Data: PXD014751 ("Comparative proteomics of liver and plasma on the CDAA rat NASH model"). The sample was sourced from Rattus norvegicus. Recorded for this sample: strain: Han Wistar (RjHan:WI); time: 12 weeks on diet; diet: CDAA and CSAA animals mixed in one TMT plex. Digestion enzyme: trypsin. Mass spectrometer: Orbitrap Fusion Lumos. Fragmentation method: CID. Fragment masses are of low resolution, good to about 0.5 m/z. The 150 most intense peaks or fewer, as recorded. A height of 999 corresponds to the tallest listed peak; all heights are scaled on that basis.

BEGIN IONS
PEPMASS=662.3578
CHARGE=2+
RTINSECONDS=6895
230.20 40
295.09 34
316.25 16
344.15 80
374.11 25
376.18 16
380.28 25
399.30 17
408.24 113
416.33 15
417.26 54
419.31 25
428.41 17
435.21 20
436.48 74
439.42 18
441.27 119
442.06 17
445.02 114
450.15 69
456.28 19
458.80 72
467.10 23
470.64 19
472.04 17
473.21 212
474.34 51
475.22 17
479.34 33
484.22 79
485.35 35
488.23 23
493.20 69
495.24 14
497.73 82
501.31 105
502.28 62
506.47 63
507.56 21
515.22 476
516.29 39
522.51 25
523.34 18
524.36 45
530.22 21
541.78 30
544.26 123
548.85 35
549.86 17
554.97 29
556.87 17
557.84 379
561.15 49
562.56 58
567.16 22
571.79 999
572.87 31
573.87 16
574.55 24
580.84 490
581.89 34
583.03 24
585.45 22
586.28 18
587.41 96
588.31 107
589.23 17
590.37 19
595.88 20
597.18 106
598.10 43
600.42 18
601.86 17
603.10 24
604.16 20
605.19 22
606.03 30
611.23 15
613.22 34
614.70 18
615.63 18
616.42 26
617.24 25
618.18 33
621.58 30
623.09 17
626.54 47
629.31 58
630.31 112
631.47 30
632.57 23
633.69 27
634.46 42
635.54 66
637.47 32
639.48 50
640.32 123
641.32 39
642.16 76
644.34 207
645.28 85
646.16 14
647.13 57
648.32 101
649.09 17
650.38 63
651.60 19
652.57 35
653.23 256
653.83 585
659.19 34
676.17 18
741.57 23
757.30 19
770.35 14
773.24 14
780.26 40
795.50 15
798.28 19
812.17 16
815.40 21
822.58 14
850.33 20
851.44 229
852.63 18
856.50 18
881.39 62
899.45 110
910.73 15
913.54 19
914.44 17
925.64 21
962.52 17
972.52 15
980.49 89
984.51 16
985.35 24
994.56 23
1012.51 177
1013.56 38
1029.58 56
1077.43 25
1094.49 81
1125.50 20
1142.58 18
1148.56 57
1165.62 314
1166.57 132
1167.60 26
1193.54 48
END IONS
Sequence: (tmt)-NEADRTLIY
Match confidence: 99%
Calculated monoisotopic mass: 1322.7033 Da
Share of listed intensity explained: 36%
Bonds covered: 7 of 8
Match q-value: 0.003
Observed mass: 1322.701 Da
Termini: one end was not made by the enzyme
Order not shown by the fragments: D4-R5
Peak annotations:
m/z 295.09: y2
m/z 344.15: b1
m/z 408.24: y3
m/z 473.21: b2
m/z 474.34: b2 isotope
m/z 515.22: b7++
m/z 544.26: b3
m/z 571.79: b8++
m/z 648.32: y5-NH3
m/z 653.83: prec-H2O++
m/z 815.40: b5
m/z 851.44: y7
m/z 852.63: y7 isotope
m/z 899.45: b6-NH3
m/z 980.49: y8
m/z 1012.51: b7-NH3
m/z 1013.56: b7-NH3 isotope
m/z 1029.58: b7